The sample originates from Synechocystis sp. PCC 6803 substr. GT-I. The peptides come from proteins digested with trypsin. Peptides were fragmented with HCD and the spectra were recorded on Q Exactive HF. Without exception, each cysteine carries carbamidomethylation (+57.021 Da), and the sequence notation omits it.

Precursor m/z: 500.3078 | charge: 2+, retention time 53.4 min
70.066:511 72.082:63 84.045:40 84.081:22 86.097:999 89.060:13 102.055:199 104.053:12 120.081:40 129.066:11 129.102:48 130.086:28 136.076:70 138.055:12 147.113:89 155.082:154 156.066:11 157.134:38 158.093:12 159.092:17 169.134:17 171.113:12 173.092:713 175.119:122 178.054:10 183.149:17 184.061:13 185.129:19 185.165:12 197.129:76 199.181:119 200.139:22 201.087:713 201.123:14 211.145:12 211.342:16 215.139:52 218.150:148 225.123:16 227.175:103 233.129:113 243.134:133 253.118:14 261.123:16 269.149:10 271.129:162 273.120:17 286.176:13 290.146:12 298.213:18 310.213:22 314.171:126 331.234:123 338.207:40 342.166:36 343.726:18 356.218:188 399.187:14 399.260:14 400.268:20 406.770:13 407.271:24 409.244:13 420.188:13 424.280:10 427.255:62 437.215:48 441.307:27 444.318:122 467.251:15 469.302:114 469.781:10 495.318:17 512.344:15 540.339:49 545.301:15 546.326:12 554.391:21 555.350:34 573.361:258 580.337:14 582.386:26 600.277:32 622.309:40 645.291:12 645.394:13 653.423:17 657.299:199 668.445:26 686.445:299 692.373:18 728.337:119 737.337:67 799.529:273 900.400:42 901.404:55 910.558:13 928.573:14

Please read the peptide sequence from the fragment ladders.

Charge 2+ and m/z 500.3078 put the neutral mass of the precursor at 998.601 Da.

y series | from C-terminus | start H2O + H+ (19.018):
y1 147.113: +128.095 = K
y2 218.150: +71.037 = A
y3 331.234: +113.084 = L/I
y4 444.318: +113.084 = L/I
y5 573.361: +129.043 = E
y6 686.445: +113.084 = L/I
y7 799.529: +113.084 = L/I
y8 928.573: +129.044 = E
Subtracting the last y ion from MH+: 71.04 = A

b series from the N-terminal end, starting value H+ (1.007):
b2 201.087: +200.080 = maybe A + E; order not shown
b3 314.171: +113.084 = L/I
b4 427.255: +113.084 = L/I

Peptide matched to the spectrum: AELLELLAK, computed mass 998.601 Da. These steps cannot tell L from I.

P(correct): 99%
Assignments: 147.113 [y1+] | 218.150 [y2+] | 331.234 [y3+] | 444.318 [y4+] | 573.361 [y5+] | 686.445 [y6+] | 343.726 [y6++] | 799.529 [y7+] | 400.268 [y7++] | 928.573 [y8+] | 201.087 [b2+] | 314.171 [b3+] | 427.255 [b4+] | 129.102 [y1-H2O+] | 130.086 [y1-NH3+] | 200.139 [y2-H2O+] | 201.123 [y2-NH3+] | 555.350 [y5-H2O+] | 910.558 [y8-H2O+] | 409.244 [b4-H2O+] | 173.092 [a2+] | 286.176 [a3+] | 399.260 [a4+] | 157.134 [int LA-CO] | 185.129 [int LA] | 199.181 [int LL-CO] | 215.139 [int EL-CO] | 225.123 [int EL-H2O] | 227.175 [int LL] | 243.134 [int EL] | 298.213 [int LLA] | 338.207 [int ELL-H2O] | 356.218 [int ELL] | 469.302 [int LLEL] | 84.045 [immonium E-H2O] | 84.081 [immonium K-NH3] | 86.097 [immonium L/I] | 102.055 [immonium E]